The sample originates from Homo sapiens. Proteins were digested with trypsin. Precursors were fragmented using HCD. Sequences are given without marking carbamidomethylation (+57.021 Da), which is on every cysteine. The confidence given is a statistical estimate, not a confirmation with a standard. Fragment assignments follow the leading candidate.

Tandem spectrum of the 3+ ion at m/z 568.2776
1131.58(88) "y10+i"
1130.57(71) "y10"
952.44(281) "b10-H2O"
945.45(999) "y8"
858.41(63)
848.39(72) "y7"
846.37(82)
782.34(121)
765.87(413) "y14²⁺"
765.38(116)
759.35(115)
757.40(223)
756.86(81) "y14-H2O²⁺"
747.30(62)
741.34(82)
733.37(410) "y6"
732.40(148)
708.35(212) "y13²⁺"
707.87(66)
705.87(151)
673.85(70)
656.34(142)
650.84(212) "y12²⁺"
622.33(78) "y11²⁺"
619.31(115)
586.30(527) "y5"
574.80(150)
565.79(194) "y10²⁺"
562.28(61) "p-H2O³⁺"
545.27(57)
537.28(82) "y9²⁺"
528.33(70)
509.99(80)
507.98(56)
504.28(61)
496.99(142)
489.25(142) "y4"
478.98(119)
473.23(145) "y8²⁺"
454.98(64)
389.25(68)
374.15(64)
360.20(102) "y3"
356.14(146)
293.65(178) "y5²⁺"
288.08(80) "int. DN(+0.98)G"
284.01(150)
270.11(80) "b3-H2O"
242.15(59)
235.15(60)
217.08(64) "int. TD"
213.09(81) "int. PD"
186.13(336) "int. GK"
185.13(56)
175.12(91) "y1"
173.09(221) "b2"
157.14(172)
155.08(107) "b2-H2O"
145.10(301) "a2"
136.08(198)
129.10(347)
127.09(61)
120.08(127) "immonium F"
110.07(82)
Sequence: ATDN(+0.98)GLGKPDFPEANR, probability 99%
Chemical formula: C72H111N21O27
Calculated mass: 1701.7958 Da
Bonds covered: 13 of 15
From protein: Potassium voltage-gated channel subfamily A member 6 (KCNA6, P17658)
Organism: Homo sapiens
Precursor neutral mass: 1701.811 Da